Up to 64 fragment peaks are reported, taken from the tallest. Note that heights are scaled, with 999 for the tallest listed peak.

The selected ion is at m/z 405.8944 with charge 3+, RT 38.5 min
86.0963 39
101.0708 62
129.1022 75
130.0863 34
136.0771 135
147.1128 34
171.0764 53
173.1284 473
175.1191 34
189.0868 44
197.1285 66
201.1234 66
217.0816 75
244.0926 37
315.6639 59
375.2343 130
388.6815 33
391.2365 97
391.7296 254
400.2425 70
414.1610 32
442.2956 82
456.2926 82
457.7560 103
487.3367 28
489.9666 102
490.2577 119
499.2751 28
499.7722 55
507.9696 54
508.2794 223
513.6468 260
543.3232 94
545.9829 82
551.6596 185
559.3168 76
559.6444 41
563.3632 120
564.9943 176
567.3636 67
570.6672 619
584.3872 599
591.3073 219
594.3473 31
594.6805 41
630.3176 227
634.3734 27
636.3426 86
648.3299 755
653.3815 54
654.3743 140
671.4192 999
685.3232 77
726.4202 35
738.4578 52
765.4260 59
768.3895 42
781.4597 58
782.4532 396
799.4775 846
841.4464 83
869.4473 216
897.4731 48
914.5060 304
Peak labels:
147.1128 y(1) +K
487.3367 y(4) +RLA
584.3872 y(5) +P
671.4192 y(6) +S
799.4775 y(7) +Q
400.2425 y(7)^2+
914.5060 y(8) +D
457.7560 y(8)^2+
508.2794 y(9)^2+ +T
201.1234 b(2) +TV
129.1022 y(1)-H2O
130.0863 y(1)-NH3
567.3636 y(5)-NH3
781.4597 y(7)-H2O
782.4532 y(7)-NH3
391.2365 y(7)-H2O^2+
391.7296 y(7)-NH3^2+
897.4731 y(8)-NH3
499.2751 y(9)-H2O^2+
173.1284 a(2)
189.0868 int(TD-CO)
217.0816 int(TD)
244.0926 int(DQ)
86.0963 immonium L/I
101.0708 immonium Q
Shortlist:
1. TVTDQSPRLAK | 99%
Matched intensity: 51%
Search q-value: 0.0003
Protein match: Cartilage intermediate layer protein 2 (Cilp2, D3Z7H8)
Residues: 1069-1079
Precursor neutral mass: 1214.661 Da
Termini: one end was not made by the enzyme
Stretches of unproven order: T1-V2, R8-A10

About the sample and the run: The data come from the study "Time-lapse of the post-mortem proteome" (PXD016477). organism=Mus musculus. Sample conditions: strain: CBB6F1; material: mandible (dentary); genotype: wild type; treatment: post-mortem at 21 °C; time: 24 h post-mortem. Digestion protease: trypsin. MS used: Q Exactive.